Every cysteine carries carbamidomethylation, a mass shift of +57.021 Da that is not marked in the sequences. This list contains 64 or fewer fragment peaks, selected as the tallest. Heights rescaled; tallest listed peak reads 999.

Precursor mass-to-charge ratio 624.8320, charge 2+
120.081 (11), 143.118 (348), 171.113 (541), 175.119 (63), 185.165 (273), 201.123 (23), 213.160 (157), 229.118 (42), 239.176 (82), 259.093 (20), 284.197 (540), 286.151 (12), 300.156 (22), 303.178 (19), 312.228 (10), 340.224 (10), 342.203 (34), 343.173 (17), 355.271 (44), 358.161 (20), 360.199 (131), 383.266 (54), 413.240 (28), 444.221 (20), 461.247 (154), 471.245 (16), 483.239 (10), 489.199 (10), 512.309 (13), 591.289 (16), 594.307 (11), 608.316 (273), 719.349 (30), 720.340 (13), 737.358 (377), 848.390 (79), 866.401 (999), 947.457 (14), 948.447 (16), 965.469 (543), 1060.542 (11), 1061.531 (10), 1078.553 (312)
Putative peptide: AVLVEEFTGQR
Probability correct: 0.99
Runners-up: none in contention
PTMs: none
Elemental formula: C55H89N15O18
Monoisotopic mass: 1247.6510 Da
Precursor error: -1.2 ppm
Backbone bonds with an ion: 9 of 10
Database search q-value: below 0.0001
Peak annotations:
120.081 11 F immonium
143.118 348 a2
171.113 541 b2
175.119 63 y1
185.165 273 int VL-CO
201.123 23 int VE-CO
213.160 157 int VL
229.118 42 int VE
239.176 82 unknown
259.093 20 int EE
284.197 540 b3
286.151 12 y2-NH3
300.156 22 unknown
303.178 19 y2
312.228 10 int VLV
340.224 10 unknown
342.203 34 int LVE
343.173 17 y3-NH3
355.271 44 a4
358.161 20 int VEE
360.199 131 y3
383.266 54 b4
413.240 28 unknown
444.221 20 y4-NH3
461.247 154 y4
471.245 16 int LVEE
483.239 10 y8++
489.199 10 unknown
512.309 13 b5
591.289 16 y5-NH3
594.307 11 unknown
608.316 273 y5
719.349 30 y6-H2O
720.340 13 unknown
737.358 377 y6
848.390 79 y7-H2O
866.401 999 y7
947.457 14 y8-H2O
948.447 16 y8-NH3
965.469 543 y8
1060.542 11 y9-H2O
1061.531 10 y9-NH3
1078.553 312 y9

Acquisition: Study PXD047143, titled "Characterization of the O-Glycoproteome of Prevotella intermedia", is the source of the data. The origin of the sample is Prevotella intermedia ATCC 25611 = DSM 20706. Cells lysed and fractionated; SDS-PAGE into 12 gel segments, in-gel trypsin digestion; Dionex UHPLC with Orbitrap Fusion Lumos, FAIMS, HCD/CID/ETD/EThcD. Recorded for this sample: strain: ATCC 25611. Protease for the digest: trypsin. For these measurements the instrument was Orbitrap Fusion Lumos.